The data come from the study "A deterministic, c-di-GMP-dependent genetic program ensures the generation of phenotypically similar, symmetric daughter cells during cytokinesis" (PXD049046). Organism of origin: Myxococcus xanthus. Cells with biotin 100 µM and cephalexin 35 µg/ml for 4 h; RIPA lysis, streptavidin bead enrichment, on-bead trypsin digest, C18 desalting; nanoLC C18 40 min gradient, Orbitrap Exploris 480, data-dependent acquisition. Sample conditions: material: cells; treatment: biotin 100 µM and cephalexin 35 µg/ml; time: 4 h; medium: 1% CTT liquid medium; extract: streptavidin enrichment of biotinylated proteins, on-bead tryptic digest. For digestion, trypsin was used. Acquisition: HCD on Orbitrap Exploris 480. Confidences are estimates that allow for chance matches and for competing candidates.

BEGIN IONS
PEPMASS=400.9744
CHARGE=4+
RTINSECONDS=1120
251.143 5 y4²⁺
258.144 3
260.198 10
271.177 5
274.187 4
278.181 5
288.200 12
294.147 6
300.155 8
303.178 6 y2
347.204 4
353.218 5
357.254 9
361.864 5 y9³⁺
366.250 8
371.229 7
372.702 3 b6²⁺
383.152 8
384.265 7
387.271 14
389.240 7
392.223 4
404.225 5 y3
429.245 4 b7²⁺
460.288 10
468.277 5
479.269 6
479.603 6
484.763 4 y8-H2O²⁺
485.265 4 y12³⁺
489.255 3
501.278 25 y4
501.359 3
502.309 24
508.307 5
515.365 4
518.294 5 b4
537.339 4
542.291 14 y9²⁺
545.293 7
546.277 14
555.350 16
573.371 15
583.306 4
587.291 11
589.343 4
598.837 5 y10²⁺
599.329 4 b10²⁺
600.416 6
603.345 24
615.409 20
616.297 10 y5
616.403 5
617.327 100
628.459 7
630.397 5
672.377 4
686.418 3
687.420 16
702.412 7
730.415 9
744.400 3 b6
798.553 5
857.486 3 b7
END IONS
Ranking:
1. FEKLPELKDPTQR (near certain, 99%)
Modified residues: none
Molecular formula: C72H117N19O22
Precursor error: +4.0 ppm
Matched intensity: 18%
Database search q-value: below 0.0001
Protein: Cytochrome c (HNV28_24375, A0A7Y4IMN0)
Location: 60-72
Order taken from the database: E2-K3, P5-E6, Q12-R13
Looks chimeric with: ALDDLVR (2+), giving y2 274.187, b3 300.155, y3 387.271, y5 617.327, y6 730.415